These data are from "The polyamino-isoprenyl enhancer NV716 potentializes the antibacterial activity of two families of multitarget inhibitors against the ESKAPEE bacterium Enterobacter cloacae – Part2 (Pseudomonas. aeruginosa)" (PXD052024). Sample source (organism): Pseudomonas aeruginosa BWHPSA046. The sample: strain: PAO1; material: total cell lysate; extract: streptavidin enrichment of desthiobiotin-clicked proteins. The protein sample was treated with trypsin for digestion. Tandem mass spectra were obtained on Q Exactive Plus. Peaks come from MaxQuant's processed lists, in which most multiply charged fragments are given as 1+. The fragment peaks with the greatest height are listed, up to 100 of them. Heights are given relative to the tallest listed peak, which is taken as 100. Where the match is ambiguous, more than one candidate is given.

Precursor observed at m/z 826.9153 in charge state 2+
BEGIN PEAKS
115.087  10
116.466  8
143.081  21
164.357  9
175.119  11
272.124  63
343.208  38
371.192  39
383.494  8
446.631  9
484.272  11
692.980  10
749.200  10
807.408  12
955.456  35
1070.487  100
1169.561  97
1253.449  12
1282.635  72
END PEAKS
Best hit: AAEVLVDGEQTHEVR
Certainty: 0.99
Close rivals: n/a
Modifications: none
Molecular formula: C69H113N21O26
Protein match: Diaminopimelate decarboxylase (lysA, P19572)
Observed mass: 1651.816 Da
Order not fixed by the main ion series: G8-V14
Peak identities: 115.087 (a2), 143.081 (b2), 175.119 (y1), 272.124 (b3), 371.192 (b4), 484.272 (b5), 955.456 (y8), 1070.487 (y9), 1169.561 (y10), 1282.635 (y11)